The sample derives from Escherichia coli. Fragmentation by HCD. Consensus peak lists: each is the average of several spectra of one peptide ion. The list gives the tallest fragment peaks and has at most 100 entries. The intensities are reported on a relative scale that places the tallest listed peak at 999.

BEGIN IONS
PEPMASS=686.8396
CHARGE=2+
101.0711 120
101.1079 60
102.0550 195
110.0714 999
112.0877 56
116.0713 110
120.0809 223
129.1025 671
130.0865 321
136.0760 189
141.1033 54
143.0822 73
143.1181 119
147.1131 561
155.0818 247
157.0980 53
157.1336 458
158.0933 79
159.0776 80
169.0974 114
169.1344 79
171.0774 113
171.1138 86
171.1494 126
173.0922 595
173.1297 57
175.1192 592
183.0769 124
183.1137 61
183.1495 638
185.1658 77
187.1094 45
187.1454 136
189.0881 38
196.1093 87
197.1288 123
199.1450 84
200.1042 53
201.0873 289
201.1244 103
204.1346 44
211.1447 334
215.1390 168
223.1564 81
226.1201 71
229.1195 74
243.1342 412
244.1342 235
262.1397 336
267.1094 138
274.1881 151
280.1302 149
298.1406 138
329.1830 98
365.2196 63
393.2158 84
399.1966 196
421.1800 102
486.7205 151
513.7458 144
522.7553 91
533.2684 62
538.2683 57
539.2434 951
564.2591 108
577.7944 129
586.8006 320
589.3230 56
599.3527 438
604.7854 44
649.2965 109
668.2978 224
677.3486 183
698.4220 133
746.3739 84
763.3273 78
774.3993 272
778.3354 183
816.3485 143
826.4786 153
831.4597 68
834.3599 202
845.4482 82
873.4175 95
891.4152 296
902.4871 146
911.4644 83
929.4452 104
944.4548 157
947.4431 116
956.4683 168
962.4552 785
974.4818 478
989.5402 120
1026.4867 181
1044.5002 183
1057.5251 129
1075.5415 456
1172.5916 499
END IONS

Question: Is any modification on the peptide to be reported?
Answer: Yes. Present: a sodium ion in place of a proton on E7.

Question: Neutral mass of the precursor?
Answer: 1371.665 Da, i.e. (m/z − 1.00728) × 2.

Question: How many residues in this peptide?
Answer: Peptide length = 12 residues.

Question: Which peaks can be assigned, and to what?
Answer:
101.1079  immonium K
102.0550  a1
110.0714  immonium H
129.1025  y1-H2O
130.0865  y1-NH3
141.1033  internal AP-CO
147.1131  y1
169.0974  internal AP
173.0922  a2
183.0769  b2-H2O
183.1495  internal PL-CO
201.0873  b2
201.1244  internal LD-CO
211.1447  internal PL
229.1195  internal LD
244.1342  y2-H2O
262.1397  y2
280.1302  b3-H2O
298.1406  b3
393.2158  b4-H2O
399.1966  y3
538.2683  y9 2+
577.7944  y10-H2O 2+
586.8006  y10 2+
604.7854  b11-H2O 2+
746.3739  b7
778.3354  y6
873.4175  y7-H2O
891.4152  y7
944.4548  y8-H2O
956.4683  b9-H2O
962.4552  y8
974.4818  b9
1057.5251  y9-H2O
1075.5415  y9
1172.5916  y10

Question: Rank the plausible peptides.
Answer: EAPLAIELDHDK with a sodium ion in place of a proton (+21.982 Da) (unlocalised) - 99%

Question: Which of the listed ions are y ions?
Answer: y1, y2, y3, y6, y7, y8, y9 and y10.

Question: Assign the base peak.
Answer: The ion observed at m/z 110.0714 is immonium H. It represents the immonium ion of histidine.